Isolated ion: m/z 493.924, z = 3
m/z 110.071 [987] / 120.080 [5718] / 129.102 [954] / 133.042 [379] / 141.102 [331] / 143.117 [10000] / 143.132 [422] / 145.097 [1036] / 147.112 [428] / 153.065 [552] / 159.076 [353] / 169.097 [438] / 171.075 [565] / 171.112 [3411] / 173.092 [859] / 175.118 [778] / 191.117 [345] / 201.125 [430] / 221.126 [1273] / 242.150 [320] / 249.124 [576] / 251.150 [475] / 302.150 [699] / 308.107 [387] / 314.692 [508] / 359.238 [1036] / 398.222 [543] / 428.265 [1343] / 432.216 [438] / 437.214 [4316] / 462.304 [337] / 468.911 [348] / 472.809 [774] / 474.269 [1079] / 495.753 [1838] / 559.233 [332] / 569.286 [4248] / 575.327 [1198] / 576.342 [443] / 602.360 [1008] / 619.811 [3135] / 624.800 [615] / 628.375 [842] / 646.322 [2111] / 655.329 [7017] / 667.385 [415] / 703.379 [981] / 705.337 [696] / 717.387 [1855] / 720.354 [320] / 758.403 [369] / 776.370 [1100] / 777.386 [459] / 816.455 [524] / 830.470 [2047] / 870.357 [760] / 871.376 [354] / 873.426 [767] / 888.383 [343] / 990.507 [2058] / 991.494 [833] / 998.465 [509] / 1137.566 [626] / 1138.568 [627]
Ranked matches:
1) GLATFC[Carbamidomethyl]LDKDALR	99%
Mods: carbamidomethylation on C6 | Calculated mass: 1478.7551 Da | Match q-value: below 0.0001 | From protein: Membrane-associated progesterone receptor component 2 (PGRMC2, O15173) | Location: 154-166 | Taxon: Homo sapiens | Measured neutral mass: 1478.750 Da | Stretches of unproven order: G1-L2, A11-L12
Fragment ions: 120.080 = imm F | 133.042 = imm C(cam) | 143.117 = a2 | 145.097 = internal AT-CO | 171.112 = b2 | 173.092 = internal AT | 175.118 = y1 | 221.126 = internal TF-CO | 242.150 = b3 | 249.124 = internal TF | 308.107 = internal FC[Carbamidomethyl] | 359.238 = y3 | 474.269 = y4 | 495.753 = y8²⁺ | 569.286 = y9²⁺ | 602.360 = y5 | 619.811 = y10²⁺ | 646.322 = y11-H2O²⁺ | 655.329 = y11²⁺ | 717.387 = y6 | 830.470 = y7 | 990.507 = y8 | 1137.566 = y9 | 1138.568 = y9+i

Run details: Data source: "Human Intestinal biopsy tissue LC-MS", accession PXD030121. Species sampled: Homo sapiens. Conditions of this sample: material: colon biopsy tissue; clinical group: severe ulcerative colitis; treatment: none (no infliximab history). Proteolytic enzyme: trypsin. Instrument: Orbitrap Exploris 480 (fragmentation by HCD).